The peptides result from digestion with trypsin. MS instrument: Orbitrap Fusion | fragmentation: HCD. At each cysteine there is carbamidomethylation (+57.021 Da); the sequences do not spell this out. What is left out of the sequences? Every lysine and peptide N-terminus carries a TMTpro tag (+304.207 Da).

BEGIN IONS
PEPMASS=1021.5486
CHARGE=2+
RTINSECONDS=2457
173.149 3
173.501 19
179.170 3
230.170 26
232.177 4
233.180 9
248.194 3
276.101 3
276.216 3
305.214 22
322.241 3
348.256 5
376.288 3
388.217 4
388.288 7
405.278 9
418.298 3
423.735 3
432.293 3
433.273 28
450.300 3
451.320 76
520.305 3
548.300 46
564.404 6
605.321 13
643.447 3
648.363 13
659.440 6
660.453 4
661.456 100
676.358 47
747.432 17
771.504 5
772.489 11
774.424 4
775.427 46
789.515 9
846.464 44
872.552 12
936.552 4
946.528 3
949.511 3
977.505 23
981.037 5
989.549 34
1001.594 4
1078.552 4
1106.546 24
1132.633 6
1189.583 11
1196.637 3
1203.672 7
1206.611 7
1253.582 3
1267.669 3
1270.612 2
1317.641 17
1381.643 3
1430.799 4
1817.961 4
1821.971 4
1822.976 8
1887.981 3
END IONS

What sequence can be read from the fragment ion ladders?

The 2+ precursor ion, m/z 1021.5486, has neutral mass 2041.083 Da.

y series, C-terminal end first, starting from the mass of water plus a proton (19.018):
y1 451.320: +432.302 = K(+304.21)
y2 564.404: +113.084 = L/I
y3 661.456: +97.052 = P
y4 789.515: +128.059 = Q
y5 936.552: +147.037 = M(+15.99)
y7 1196.637: +260.085 = a gap, perhaps E + M
y8 1267.669: +71.032 = A
MH+ - last y ion: 774.42 = a stretch of undetermined residues

b series, reading in from the N-terminus, initial value a proton (1.007):
b1 433.273: +432.266 = Q with the terminal +304.21
b2 548.300: +115.027 = D
b3 605.321: +57.021 = G
b4 676.358: +71.037 = A
b5 775.427: +99.069 = V
b6 846.464: +71.037 = A
b7 977.505: +131.041 = M
b8 1106.546: +129.041 = E
b9 1253.582: +147.036 = M(+15.99)
b10 1381.643: +128.061 = Q
The gap from the last b ion to the whole peptide (MH+, less water) is 642.44, which corresponds to a stretch of undetermined residues

The peptide that matches is QDGAVAMEM[+15.9949]QPLK, with a calculated mass of 2041.083 Da. Caveat: nothing in these steps tells L from I.

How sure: 0.99
Annotated peaks:
m/z 276.101: int(M[+15.9949]Q)
m/z 305.214: intact tag
m/z 405.278: a1
m/z 433.273: b1
m/z 451.320: y1
m/z 520.305: a2
m/z 548.300: b2
m/z 564.404: y2
m/z 605.321: b3
m/z 643.447: y3-H2O
m/z 648.363: a4
m/z 661.456: y3
m/z 676.358: b4
m/z 747.432: a5
m/z 771.504: y4-H2O
m/z 772.489: y4-NH3
m/z 775.427: b5
m/z 789.515: y4
m/z 846.464: b6
m/z 872.552: y5-CH4SO
m/z 936.552: y5
m/z 949.511: a7
m/z 977.505: b7
m/z 989.549: precursor-CH4SO++
m/z 1001.594: y6-CH4SO
m/z 1078.552: a8
m/z 1106.546: b8
m/z 1132.633: y7-CH4SO
m/z 1189.583: b9-CH4SO
m/z 1196.637: y7
m/z 1203.672: y8-CH4SO
m/z 1253.582: b9
m/z 1267.669: y8
m/z 1317.641: b10-CH4SO
m/z 1381.643: b10
m/z 1430.799: y11-CH4SO